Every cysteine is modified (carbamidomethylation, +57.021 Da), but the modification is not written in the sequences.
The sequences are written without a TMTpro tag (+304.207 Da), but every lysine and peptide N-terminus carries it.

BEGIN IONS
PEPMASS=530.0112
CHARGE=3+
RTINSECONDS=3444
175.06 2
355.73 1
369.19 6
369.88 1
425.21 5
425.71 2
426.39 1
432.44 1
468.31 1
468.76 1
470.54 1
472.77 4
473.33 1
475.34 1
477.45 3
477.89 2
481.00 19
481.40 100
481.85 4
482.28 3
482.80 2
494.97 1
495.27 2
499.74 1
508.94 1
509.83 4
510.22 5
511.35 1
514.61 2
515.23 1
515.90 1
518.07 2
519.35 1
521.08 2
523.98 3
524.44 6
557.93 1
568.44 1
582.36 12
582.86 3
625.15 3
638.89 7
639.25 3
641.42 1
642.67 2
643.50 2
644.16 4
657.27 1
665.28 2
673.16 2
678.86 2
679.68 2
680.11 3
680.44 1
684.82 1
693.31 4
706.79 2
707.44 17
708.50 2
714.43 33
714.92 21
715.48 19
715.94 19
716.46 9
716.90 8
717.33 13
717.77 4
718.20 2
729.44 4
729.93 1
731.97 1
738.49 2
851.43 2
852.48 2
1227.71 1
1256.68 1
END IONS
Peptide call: KLIAELHR
Assignment confidence: 90%
Monoisotopic mass: 1587.0117 Da
Explained intensity: 11%
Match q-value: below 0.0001
Observed mass: 1587.012 Da
Residues the ladder does not order: K1-I3, A4-E5
Fragment ions:
425.21 → y3
582.36 → b5++
625.15 → y5
638.89 → b6++
707.44 → b7++

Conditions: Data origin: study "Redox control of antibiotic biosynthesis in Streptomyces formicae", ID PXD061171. Taxon: Streptomyces formicae. Digested with trypsin. Data were collected with CID fragmentation on Orbitrap Eclipse. Expect fragment mass errors of up to 0.5 m/z.